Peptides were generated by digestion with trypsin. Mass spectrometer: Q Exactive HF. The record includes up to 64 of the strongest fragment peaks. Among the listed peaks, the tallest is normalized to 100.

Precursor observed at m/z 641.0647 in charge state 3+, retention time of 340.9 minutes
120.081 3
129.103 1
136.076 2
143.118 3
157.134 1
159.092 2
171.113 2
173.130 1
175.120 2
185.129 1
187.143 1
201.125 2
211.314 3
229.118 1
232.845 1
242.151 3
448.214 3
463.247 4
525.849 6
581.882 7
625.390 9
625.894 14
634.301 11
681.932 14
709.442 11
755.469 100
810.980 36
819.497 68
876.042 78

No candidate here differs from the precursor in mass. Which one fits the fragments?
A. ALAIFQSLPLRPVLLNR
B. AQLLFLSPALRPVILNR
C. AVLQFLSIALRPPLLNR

Answer: C
b and y ions that find a matching peak: 2 for A, 1 for B and 9 for C.

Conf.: very high, 99%
Annotated peaks: 120.081 -> immonium F; 143.118 -> a2; 157.134 -> int IA-CO; 171.113 -> b2; 173.130 -> int LS-CO; 175.120 -> y1; 185.129 -> int IA; 201.125 -> int LS; 242.151 -> int LQ; 581.882 -> y10^2; 625.390 -> y11^2; 625.894 -> y11^2 13C; 681.932 -> y12^2; 709.442 -> y6; 755.469 -> y13^2; 810.980 -> y14-NH3^2; 819.497 -> y14^2; 876.042 -> y15^2